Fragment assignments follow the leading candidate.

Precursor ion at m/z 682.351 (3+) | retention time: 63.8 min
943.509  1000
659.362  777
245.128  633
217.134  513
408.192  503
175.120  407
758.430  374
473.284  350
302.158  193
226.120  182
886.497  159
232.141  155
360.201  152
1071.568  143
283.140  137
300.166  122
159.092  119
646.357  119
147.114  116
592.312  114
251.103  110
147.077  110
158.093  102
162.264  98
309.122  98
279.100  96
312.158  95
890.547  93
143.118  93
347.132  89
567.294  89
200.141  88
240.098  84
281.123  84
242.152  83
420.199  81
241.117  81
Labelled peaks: y1 +R 175.120, y2 +G 232.141, y3 +Q 360.201, y4 +L 473.284, y5 +W 659.362, y6 +V 758.430, y7 +Q 886.497, y8 +G 943.509, y9 +Q 1071.568, b2 +PF 245.128, b3 +Y 408.192, b5 +LA 592.312, y1-NH3 158.093, a2 217.134, int(PQ) 226.120, int(LQ) 242.152, int(PQG) 283.140, immonium W 159.092
ID: PFYLAGNNPQGQVWLQGR, 0.99
Mods: none | Formula: C94H137N27O25 | Matched intensity: 75% | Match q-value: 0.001 | Residues the ladder does not order: P1-F2, L4-A5, G6-P9

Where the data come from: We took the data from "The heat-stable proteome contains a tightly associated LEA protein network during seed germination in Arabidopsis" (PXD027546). The sample comes from Arabidopsis thaliana. Sample details: strain: Col-0; genotype: wild type; extract: heat-stable protein fraction. Proteins were digested with trypsin. Tandem mass spectra were obtained on Q Exactive HF by means of HCD fragmentation.